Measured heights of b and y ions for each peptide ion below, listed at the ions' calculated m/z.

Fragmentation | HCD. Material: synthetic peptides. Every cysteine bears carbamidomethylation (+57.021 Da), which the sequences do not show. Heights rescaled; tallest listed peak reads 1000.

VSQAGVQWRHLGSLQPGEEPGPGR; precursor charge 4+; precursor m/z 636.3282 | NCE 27
165.100 / 13 = y3++
175.119 / 11 = y1
187.108 / 108 = b2
193.611 / 14 = y4++
232.140 / 13 = y2
242.137 / 375 = y5++
315.166 / 65 = b3
329.193 / 55 = y3
386.215 / 141 = y4
448.217 / 455 = y9++
483.267 / 1000 = y5
542.293 / 12 = b6
549.962 / 31 = b15+++
575.299 / 12 = b10++
582.313 / 11 = b16+++
601.320 / 19 = b17+++
612.304 / 161 = y12++
612.310 / 161 = y6
631.841 / 64 = b11++
644.334 / 11 = b18+++
660.352 / 16 = b12++
670.352 / 9 = b7
703.868 / 52 = b13++
741.353 / 86 = y7
743.382 / 22 = y21+++
760.410 / 132 = b14++
798.374 / 81 = y8
824.439 / 937 = b15++
895.427 / 248 = y9
901.476 / 86 = b17++
965.998 / 121 = b18++
1030.519 / 102 = b19++

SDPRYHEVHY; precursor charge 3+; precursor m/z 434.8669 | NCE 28
182.081 / 183 = y1
203.066 / 181 = b2
319.140 / 172 = y2
342.659 / 34 = y5++
378.675 / 29 = b6++
418.208 / 62 = y3
424.190 / 11 = y6++
443.196 / 42 = b7++
456.220 / 10 = b4
492.730 / 18 = b8++
502.241 / 27 = y7++
547.251 / 108 = y4
550.767 / 1000 = y8++
561.260 / 52 = b9++
608.281 / 20 = y9++
619.283 / 6 = b5
847.373 / 8 = y6
885.385 / 10 = b7
984.453 / 28 = b8

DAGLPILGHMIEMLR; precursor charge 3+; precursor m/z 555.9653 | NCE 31
175.119 / 182 = y1
187.071 / 249 = b2
244.093 / 587 = b3
288.203 / 38 = y2
357.177 / 81 = b4
419.243 / 44 = y3
465.238 / 91 = y7++
493.749 / 60 = y8++
548.286 / 51 = y4
550.291 / 256 = y9++
606.833 / 91 = y10++
655.360 / 1000 = y11++
661.370 / 76 = y5
711.902 / 27 = y12++
740.412 / 104 = y13++
792.411 / 94 = y6
929.470 / 57 = y7
986.491 / 162 = y8
1099.575 / 112 = y9
1212.659 / 15 = y10

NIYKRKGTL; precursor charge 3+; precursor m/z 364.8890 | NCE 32
132.102 / 216 = y1
233.150 / 102 = y2
351.735 / 120 = y6++
418.266 / 132 = y4
433.266 / 1000 = y7++
489.808 / 180 = y8++
574.367 / 203 = y5
702.462 / 425 = y6
865.525 / 276 = y7

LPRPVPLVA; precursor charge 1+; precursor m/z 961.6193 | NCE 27
211.144 / 298 = b2
367.245 / 1000 = b3
563.366 / 415 = b5
595.381 / 325 = y6
751.482 / 919 = y7
872.572 / 852 = b8

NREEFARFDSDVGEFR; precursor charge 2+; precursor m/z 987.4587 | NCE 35
175.119 / 308 = y1
271.151 / 96 = b2
322.187 / 519 = y2
400.194 / 65 = b3
508.251 / 65 = y4
529.237 / 149 = b4
583.273 / 135 = b9++
607.320 / 1000 = y5
684.302 / 215 = b11++
722.347 / 52 = y6
723.344 / 41 = y12++
809.379 / 521 = y7
826.869 / 103 = b14++
852.387 / 53 = y14++
900.403 / 146 = b15++
924.406 / 65 = y8
1071.474 / 70 = y9
1165.538 / 174 = b9
1367.597 / 119 = b11

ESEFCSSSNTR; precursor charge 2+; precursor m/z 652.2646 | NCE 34
175.119 / 104 = y1
217.082 / 117 = b2
276.167 / 61 = y2
346.124 / 112 = b3
390.210 / 61 = y3
406.172 / 56 = y7++
477.242 / 187 = y4
479.706 / 23 = y8++
493.193 / 11 = b4
564.274 / 360 = y5
651.306 / 1000 = y6
811.336 / 943 = y7
958.405 / 453 = y8
1087.447 / 104 = y9
1174.479 / 21 = y10

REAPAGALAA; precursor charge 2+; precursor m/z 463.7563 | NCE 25
161.092 / 260 = y2
274.176 / 36 = y3
291.653 / 15 = b6++
327.172 / 266 = b7++
345.213 / 3 = y4
357.188 / 11 = b3
383.714 / 367 = b8++
402.235 / 4 = y5
419.233 / 129 = b9++
525.278 / 16 = b5
570.325 / 6 = y7
582.299 / 84 = b6
653.337 / 1000 = b7
766.421 / 608 = b8
837.458 / 26 = b9

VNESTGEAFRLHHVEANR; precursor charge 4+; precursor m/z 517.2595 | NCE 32
214.119 / 464 = b2
363.188 / 460 = y6++
489.242 / 418 = y4
546.282 / 771 = y14+++
575.292 / 970 = y15+++
588.310 / 683 = y5
618.306 / 487 = y16+++
631.306 / 397 = b17+++
656.321 / 1000 = y17+++
675.363 / 780 = y11++
768.395 / 843 = y13++
862.428 / 795 = y7
862.435 / 795 = y15++

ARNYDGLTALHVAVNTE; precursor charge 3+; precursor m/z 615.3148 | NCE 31
148.060 / 445 = y1
249.108 / 354 = y2
339.154 / 20 = b6++
342.188 / 8 = b3
363.151 / 33 = y3
395.696 / 21 = b7++
446.220 / 58 = b8++
481.738 / 59 = b9++
505.252 / 15 = b4
538.280 / 28 = b10++
606.810 / 917 = b11++
620.279 / 164 = b5
656.344 / 666 = b12++
677.300 / 234 = b6
691.862 / 1000 = b13++
741.397 / 369 = b14++
769.384 / 6 = y7
790.384 / 157 = b7
798.418 / 329 = b15++
848.942 / 29 = b16++
891.432 / 39 = b8
953.505 / 6 = y9
962.469 / 132 = b9
1054.553 / 9 = y10
1075.553 / 328 = b10
1212.612 / 32 = b11
1311.680 / 9 = b12

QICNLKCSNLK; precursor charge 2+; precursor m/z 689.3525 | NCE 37
147.113 / 1000 = y1
242.150 / 534 = b2
260.197 / 460 = y2
461.272 / 364 = y4
568.781 / 209 = y9++
621.302 / 786 = y5
625.323 / 194 = y10++
749.397 / 629 = y6
862.482 / 353 = y7
976.524 / 305 = y8
1136.555 / 628 = y9

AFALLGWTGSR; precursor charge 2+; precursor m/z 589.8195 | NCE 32
175.119 / 28 = y1
219.113 / 470 = b2
262.151 / 12 = y2
290.150 / 644 = b3
303.653 / 4 = y5++
319.172 / 56 = y3
388.706 / 10 = y7++
403.234 / 138 = b4
420.220 / 102 = y4
516.318 / 13 = b5
573.340 / 6 = b6
606.299 / 143 = y5
663.321 / 1000 = y6
776.405 / 569 = y7
860.466 / 1 = b8
889.489 / 188 = y8
917.488 / 1 = b9
960.526 / 244 = y9
1107.595 / 3 = y10

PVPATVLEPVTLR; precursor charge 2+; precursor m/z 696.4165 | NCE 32
175.119 / 69 = y1
197.128 / 264 = b2
288.203 / 21 = y2
294.181 / 20 = b3
365.218 / 43 = b4
389.251 / 30 = y3
414.253 / 5 = y7++
463.787 / 3 = y8++
466.266 / 23 = b5
488.319 / 11 = y4
514.311 / 12 = y9++
565.334 / 26 = b6
585.372 / 864 = y5
598.356 / 527 = y11++
647.890 / 29 = y12++
678.419 / 13 = b7
714.414 / 583 = y6
807.461 / 14 = b8
827.499 / 1000 = y7
926.567 / 388 = y8
1027.615 / 596 = y9
1098.652 / 233 = y10
1195.704 / 784 = y11
1294.773 / 10 = y12

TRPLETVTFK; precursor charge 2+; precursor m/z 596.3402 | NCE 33
147.113 / 925 = y1
294.181 / 326 = y2
299.171 / 208 = b5++
395.229 / 194 = y3
449.753 / 106 = b8++
597.336 / 1000 = b5
698.383 / 250 = b6
797.452 / 234 = b7
898.499 / 306 = b8
934.524 / 217 = y8
1045.568 / 235 = b9